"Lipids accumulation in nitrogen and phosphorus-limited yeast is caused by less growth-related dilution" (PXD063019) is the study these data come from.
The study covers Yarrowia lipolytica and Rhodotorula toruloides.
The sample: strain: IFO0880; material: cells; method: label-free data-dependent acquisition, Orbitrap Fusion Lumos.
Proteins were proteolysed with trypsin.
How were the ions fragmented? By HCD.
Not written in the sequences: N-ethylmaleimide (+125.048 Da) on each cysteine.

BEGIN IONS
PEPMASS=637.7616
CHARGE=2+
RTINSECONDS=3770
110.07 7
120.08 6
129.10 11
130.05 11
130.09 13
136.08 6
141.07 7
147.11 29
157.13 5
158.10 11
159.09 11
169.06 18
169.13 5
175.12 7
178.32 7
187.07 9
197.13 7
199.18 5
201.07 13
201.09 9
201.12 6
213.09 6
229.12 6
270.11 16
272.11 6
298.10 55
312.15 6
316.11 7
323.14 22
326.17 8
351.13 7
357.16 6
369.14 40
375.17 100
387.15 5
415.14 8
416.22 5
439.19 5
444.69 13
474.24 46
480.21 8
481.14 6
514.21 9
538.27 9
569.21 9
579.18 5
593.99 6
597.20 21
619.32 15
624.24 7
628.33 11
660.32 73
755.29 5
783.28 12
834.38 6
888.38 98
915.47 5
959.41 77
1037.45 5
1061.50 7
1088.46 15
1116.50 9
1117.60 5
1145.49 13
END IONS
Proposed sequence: EGEACWVCK
Reliability: very strong
Modifications: only the fixed ones | Calculated monoisotopic mass: 1273.5107 Da | Precursor mass error: -1.6 ppm | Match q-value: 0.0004 | Source protein: Vacuolar sorting protein Vps3844 C-terminal domain-containing protein (FGENESH: predicted gene_2.9, A0A0K3C5L4) | Position in protein: 389-397 | Organism: Rhodotorula toruloides | Residues whose order the peaks leave open: none
Peak annotations:
147.11,y1
375.17,y2
474.24,y3
660.32,y4
888.38,y5
444.69,y5^2
959.41,y6
480.21,y6^2
1088.46,y7
1145.49,y8
187.07,b2
316.11,b3
387.15,b4
129.10,y1-18
130.09,y1-17
357.16,y2-18
169.06,b2-18
298.10,b3-18
369.14,b4-18
597.20,b5-18
783.28,b6-18
201.09,internal EA
415.14,internal CW
514.21,internal CWV
159.09,Imm-W